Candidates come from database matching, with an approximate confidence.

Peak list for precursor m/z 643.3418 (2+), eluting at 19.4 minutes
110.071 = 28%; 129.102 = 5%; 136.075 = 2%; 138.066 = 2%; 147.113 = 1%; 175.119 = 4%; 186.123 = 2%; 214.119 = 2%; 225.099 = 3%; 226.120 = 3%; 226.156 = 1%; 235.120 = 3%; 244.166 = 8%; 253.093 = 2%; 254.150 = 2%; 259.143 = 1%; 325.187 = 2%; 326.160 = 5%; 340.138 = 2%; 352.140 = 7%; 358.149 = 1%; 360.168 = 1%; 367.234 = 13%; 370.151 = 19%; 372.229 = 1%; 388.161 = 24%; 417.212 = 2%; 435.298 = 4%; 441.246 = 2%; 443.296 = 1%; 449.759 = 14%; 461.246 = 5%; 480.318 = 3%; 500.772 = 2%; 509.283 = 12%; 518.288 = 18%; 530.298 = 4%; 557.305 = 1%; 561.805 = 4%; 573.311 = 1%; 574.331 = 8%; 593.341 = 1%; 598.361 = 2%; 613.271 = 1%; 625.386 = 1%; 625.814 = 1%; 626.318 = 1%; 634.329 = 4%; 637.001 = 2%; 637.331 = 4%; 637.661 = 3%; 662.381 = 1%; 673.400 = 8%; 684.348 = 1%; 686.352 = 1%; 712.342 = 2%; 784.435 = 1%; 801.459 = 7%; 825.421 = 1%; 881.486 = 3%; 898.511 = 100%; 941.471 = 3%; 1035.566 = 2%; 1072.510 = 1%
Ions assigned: 175.119 y1; 461.246 y4; 574.331 y5; 673.400 y6; 801.459 y7; 898.511 y8; 449.759 y8^2; 1035.566 y9; 518.288 y9^2; 561.805 y10^2; 388.161 b3; 613.271 b5; 712.342 b6; 825.421 b7; 259.143 y2-NH3; 557.305 y5-NH3; 784.435 y7-NH3; 881.486 y8-NH3; 441.246 y8-NH3^2; 509.283 y9-H2O^2; 370.151 b3-H2O; 360.168 a3; 684.348 a6; 634.329 prec-H2O^2; 225.099 internal SH; 226.120 internal PQ; 235.120 internal HP; 325.187 internal PQV; 110.071 H immonium; 136.075 Y immonium
Peptide matches:
- YSHPQVLGQTR | fairly high, 90%
Modifications: none; Calculated mass: 1284.6575 Da; Precursor mass error: +9.0 ppm; Explained intensity: 76%; Bond coverage: 8 of 10; Protein: Bifunctional chorismate mutase/prephenate dehydratase (Amuc_0009, B2UL67); Neutral mass: 1284.669 Da; Termini: one end was not made by the enzyme

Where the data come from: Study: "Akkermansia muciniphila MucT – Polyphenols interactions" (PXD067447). Sample species: Akkermansia muciniphila ATCC BAA-835. The study examines how the gut bacterium Akkermansia muciniphila MucT adapts at the proteome level to dietary proanthocyanidins, with attention to iron acquisition and xenosiderophore uptake. Cultures were grown in basal medium with cranberry PACs, grape skin PACs, urolithin A or a vehicle control, in triplicate, and harvested after 12 and 21 hours. Sample details: strain: MucT (ATCC BAA-835); material: cells; medium: basal medium; treatment: vehicle control; time: 21 h. The sample was digested using trypsin. Data were collected with HCD fragmentation on Orbitrap Exploris 480.